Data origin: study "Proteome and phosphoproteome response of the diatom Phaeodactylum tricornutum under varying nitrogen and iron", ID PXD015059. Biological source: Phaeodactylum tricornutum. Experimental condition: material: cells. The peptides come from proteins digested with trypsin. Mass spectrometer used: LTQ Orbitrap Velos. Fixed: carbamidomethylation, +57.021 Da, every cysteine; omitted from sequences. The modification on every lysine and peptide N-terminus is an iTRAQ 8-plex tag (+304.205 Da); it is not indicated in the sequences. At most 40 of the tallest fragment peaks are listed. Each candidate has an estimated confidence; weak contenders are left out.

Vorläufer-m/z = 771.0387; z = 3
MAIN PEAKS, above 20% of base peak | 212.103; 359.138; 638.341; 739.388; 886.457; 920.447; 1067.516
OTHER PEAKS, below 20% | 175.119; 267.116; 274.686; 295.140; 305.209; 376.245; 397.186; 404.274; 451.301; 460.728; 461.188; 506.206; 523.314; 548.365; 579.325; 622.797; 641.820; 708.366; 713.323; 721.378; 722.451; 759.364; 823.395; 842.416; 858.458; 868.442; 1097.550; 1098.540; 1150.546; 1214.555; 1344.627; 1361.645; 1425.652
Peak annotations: 175.119 y1, 579.325 y4, 708.366 y5, 823.395 y6, 920.447 y7, 460.728 y7++, 1067.516 y8, 1214.555 y9, 1425.652 y11, 713.323 y11++, 376.245 b1, 523.314 b2, 638.341 b3, 739.388 b4, 886.457 b5, 1097.550 b7, 1150.546 y9-CH4SO, 1361.645 y11-CH4SO, 721.378 b4-H2O, 868.442 b5-H2O, 212.103 int(PN), 359.138 int(PNM(+15.99)), 506.206 int(FPNM(+15.99))
Call: AFDTFPNM(+15.99)FPDEQYLR (secure)
Modified residues: oxidation on M8
Chemical formula: C99[13C]7H151N24[15N]O31S
Error: +0.4 ppm
Bonds covered: 12 of 15
Organism: Phaeodactylum tricornutum
Residues whose order the peaks leave open: P6-N7, Q13-L15